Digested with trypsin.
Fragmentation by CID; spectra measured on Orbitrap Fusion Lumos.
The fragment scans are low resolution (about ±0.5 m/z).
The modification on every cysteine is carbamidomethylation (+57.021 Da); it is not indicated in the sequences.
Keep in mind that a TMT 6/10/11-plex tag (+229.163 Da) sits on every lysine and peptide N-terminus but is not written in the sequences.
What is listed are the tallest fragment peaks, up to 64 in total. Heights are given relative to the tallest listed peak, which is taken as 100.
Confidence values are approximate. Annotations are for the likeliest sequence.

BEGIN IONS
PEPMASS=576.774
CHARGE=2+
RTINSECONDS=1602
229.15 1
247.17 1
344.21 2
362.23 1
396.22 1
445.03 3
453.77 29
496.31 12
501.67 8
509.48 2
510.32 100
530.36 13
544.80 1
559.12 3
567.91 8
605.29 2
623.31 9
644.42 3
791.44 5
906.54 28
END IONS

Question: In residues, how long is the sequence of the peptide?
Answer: 8 residues long.

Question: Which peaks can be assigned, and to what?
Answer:
906.54: b6
530.36: b3
623.31: y5
567.91: prec-18^2+
644.42: b4
605.29: y5-18
247.17: y2
362.23: y3
229.15: y2-18

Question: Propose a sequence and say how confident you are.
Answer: NSVNM[+15.9949]DLD (99%)

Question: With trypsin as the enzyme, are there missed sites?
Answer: None.

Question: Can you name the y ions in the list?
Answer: y2, y3 and y5.